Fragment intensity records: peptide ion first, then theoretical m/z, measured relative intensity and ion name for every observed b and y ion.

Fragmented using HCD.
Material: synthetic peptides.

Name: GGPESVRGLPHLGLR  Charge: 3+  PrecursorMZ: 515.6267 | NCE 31
1. [602.867, 100.00] = y11++
2. [458.309, 91.42] = y4+
3. [346.714, 77.13] = y6++
4. [667.389, 74.27] = y12++
5. [692.420, 62.83] = y6+
6. [715.915, 57.11] = y13++
7. [853.453, 54.25] = b9+
8. [345.224, 51.43] = y3+
9. [595.367, 39.99] = y5+
10. [544.286, 34.27] = b11++
11. [559.351, 20.00] = y10++
12. [175.119, 17.14] = y1+
13. [298.187, 17.14] = y5++
14. [475.756, 17.14] = b10++
15. [115.050, 11.43] = b2+
16. [427.230, 11.43] = b9++
17. [509.817, 11.43] = y9++
18. [740.369, 11.43] = b8+
19. [212.103, 8.57] = b3+
20. [600.828, 8.57] = b12++
21. [341.146, 5.71] = b4+
22. [629.339, 5.71] = b13++
23. [683.347, 2.86] = b7+
24. [744.426, 2.86] = y14++

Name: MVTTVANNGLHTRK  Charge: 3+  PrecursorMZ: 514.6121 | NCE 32
1. [656.360, 100.00] = y12++
2. [505.778, 36.01] = y9++
3. [555.312, 31.01] = y10++
4. [231.116, 25.00] = b2+
5. [605.836, 25.00] = y11++
6. [1010.549, 21.00] = y9+
7. [541.320, 15.00] = y4+
8. [939.512, 15.00] = y8+
9. [705.894, 12.00] = y13++
10. [711.426, 11.00] = y6+
11. [825.469, 11.00] = y7+
12. [470.260, 10.00] = y8++
13. [147.113, 7.00] = y1+
14. [404.262, 6.00] = y3+
15. [1109.617, 5.00] = y10+
16. [332.164, 4.00] = b3+
17. [413.238, 4.00] = y7++
18. [654.405, 4.00] = y5+
19. [303.214, 3.00] = y2+
20. [433.212, 2.00] = b4+
21. [603.317, 1.00] = b6+
22. [1210.665, 1.00] = y11+

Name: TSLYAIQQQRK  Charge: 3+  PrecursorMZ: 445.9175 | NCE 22
1. [574.333, 100.00] = y9++
2. [517.791, 62.99] = y8++
3. [617.849, 38.99] = y10++
4. [436.259, 18.01] = y7++
5. [189.087, 16.00] = b2+
6. [400.741, 4.00] = y6++
7. [687.390, 4.00] = y5+
8. [302.171, 2.00] = b3+
9. [559.331, 2.00] = y4+
10. [800.474, 2.00] = y6+
11. [871.511, 2.00] = y7+

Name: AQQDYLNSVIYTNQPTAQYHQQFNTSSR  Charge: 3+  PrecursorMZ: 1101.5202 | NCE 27
1. [1142.541, 100.00] = y19++
2. [1085.999, 97.02] = y18++
3. [1292.612, 66.02] = y22++
4. [832.892, 60.01] = y14++
5. [1004.467, 52.00] = y17++
6. [833.379, 46.00] = b7+
7. [1235.591, 42.99] = y21++
8. [200.103, 40.99] = b2+
9. [1349.154, 39.99] = y23++
10. [1192.075, 28.00] = y20++
11. [1488.200, 25.00] = y25++
12. [953.943, 22.00] = y16++
13. [606.252, 18.99] = b5+
14. [719.336, 18.99] = b6+
15. [1430.686, 18.99] = y24++
16. [443.188, 18.01] = b4+
17. [1664.778, 18.01] = y14+
18. [967.459, 16.00] = y8+
19. [1552.229, 16.00] = y26++
20. [1104.518, 13.00] = y9+
21. [328.162, 12.00] = b3+
22. [839.401, 11.00] = y7+
23. [1267.581, 11.00] = y10+
24. [920.411, 10.00] = b8+
25. [564.274, 8.00] = y5+
26. [711.342, 7.00] = y6+
27. [1019.479, 7.00] = b9+
28. [1132.563, 7.00] = b10+
29. [634.294, 6.00] = y10++
30. [1395.640, 6.00] = y11+
31. [698.324, 5.00] = y11++
32. [733.842, 5.00] = y12++
33. [896.922, 5.00] = y15++
34. [175.119, 4.00] = y1+
35. [349.183, 4.00] = y3+
36. [450.231, 4.00] = y4+
37. [262.151, 3.00] = y2+
38. [552.763, 3.00] = y9++
39. [1295.627, 3.00] = b11+
40. [1466.677, 3.00] = y12+
41. [1906.879, 3.00] = y16+
42. [784.366, 2.00] = y13++